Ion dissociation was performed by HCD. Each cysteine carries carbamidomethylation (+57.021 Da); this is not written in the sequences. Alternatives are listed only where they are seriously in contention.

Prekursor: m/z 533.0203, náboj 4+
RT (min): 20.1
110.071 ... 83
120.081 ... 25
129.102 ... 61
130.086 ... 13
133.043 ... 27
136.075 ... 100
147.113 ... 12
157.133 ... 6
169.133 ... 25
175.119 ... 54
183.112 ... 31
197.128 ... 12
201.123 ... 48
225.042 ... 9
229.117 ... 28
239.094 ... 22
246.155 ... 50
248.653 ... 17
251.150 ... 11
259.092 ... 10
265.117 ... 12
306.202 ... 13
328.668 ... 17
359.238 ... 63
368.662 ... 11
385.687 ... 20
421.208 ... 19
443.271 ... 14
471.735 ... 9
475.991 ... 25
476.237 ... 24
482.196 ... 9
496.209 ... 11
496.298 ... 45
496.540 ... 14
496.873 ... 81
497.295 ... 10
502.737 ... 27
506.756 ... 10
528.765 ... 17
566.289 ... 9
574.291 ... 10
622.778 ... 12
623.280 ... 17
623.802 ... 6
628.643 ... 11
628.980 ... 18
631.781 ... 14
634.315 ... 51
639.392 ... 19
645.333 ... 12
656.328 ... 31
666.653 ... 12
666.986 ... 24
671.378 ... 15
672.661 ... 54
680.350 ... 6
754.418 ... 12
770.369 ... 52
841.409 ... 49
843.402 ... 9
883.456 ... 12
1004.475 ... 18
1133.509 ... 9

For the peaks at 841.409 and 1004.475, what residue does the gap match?
With a residue mass of 163.063, tyrosine (Y) matches the gap of 163.066.

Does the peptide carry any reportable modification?
Modifications to report: none.

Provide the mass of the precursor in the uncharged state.
Neutral mass: 2128.052 Da; formula: (m/z − 1.00728) × 4.

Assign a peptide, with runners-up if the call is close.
{"LDGTRKPVEEYANCHLAR": 0.99}

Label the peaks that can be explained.
110.071 immonium H | 133.043 immonium C(cam) | 136.075 immonium Y | 169.133 PV-CO internal | 175.119 y1 | 197.128 PV internal | 201.123 a2 | 229.117 b2 | 246.155 y2 | 248.653 y4++ | 251.150 HL internal | 259.092 EE internal | 328.668 y5++ | 359.238 y3 | 385.687 y6++ | 421.208 y7++ | 443.271 GTRK internal | 475.991 y16++++ | 476.237 y16++++ 13C | 496.298 y4 | 502.737 y8++ | 528.765 precursor-NH3++++ | 622.778 y10-H2O++ | 623.280 y10-H2O++ 13C | 628.643 b16+++ | 628.980 b16+++ 13C | 631.781 y10++ | 634.315 y16+++ | 656.328 y5 | 671.378 b6 | 672.661 y17+++ | 680.350 b12++ | 770.369 y6 | 841.409 y7 | 1004.475 y8 | 1133.509 y9